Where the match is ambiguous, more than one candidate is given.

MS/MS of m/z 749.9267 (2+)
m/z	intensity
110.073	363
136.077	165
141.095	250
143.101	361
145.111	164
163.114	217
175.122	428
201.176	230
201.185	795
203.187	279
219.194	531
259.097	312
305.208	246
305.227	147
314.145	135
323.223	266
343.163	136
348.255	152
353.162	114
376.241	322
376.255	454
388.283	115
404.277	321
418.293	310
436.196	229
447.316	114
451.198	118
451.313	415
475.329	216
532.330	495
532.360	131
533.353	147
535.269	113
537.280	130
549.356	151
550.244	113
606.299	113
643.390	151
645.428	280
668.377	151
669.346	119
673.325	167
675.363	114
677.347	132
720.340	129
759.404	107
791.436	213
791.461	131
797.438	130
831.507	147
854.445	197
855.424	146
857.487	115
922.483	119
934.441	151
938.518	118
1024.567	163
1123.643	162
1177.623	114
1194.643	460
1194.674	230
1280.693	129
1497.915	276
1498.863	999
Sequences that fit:
- (+304.21)-AVGIWGC(+57.02)K(+304.21), 0.99
Theoretical neutral mass: 1497.8587 Da
Intensity explained: 20%
Bonds covered: 6 of 7
Observed mass: 1497.839 Da
Order not fixed by the main ion series: G6-C7
Ions assigned:
mz,ion
348.255,a1
376.255,b1
447.316,a2
451.313,y1
475.329,b2
532.330,b3
645.428,b4
668.377,y3
831.507,b5
854.445,y4
1024.567,y6
1123.643,y7

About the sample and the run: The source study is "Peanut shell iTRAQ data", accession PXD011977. Sample: Arachis hypogaea. Recorded for this sample: run type: fraction series; material: shell; extract: high-pH reversed-phase peptide fraction; itraq channels: mixed treatment conditions. The sample was digested using trypsin. The instrument was TripleTOF 5600.